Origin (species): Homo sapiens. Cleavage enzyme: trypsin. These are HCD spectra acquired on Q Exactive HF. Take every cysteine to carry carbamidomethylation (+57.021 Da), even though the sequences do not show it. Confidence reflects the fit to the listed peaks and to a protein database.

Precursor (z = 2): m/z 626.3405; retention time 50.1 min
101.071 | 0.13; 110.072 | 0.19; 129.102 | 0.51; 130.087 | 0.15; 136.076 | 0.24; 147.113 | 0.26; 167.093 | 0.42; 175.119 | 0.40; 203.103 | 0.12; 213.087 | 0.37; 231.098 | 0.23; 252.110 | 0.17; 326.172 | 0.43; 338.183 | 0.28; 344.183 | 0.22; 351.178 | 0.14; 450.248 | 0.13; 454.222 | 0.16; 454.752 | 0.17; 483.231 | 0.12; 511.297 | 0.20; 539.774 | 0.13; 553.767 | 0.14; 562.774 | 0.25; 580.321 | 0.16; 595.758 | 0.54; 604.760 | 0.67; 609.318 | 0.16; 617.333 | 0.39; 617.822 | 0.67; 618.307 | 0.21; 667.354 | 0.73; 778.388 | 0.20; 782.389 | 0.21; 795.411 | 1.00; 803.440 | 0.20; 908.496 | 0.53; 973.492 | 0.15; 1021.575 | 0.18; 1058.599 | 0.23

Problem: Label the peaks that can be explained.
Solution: [(175.119, "y1 +R"), (580.321, "y4 +YNK"), (667.354, "y5 +S"), (795.411, "y6 +Q"), (908.496, "y7 +L"), (454.752, "y7^2"), (1021.575, "y8 +L"), (511.297, "y8^2"), (231.098, "b2 +ET"), (344.183, "b3 +L"), (778.388, "y6-NH3"), (213.087, "b2-H2O"), (326.172, "b3-H2O"), (203.103, "a2"), (617.333, "precursor-H2O^2"), (617.822, "precursor-NH3^2"), (101.071, "Imm-Q"), (136.076, "Imm-Y")]

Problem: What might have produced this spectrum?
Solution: ETLLQSYNKR
Posterior probability: 99%

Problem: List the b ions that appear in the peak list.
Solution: b2 and b3.

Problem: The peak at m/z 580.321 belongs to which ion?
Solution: The ion y4 accounts for m/z 580.321: the last 4 residues (YNKR), charge 1+.

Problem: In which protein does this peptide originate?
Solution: Mediator of RNA polymerase II transcription subunit 22 (MED22, Q15528), residues 12 to 21.

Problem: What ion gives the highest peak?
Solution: The annotation at m/z 795.411 is y6, which stands for the last 6 residues (QSYNKR), charge 1+.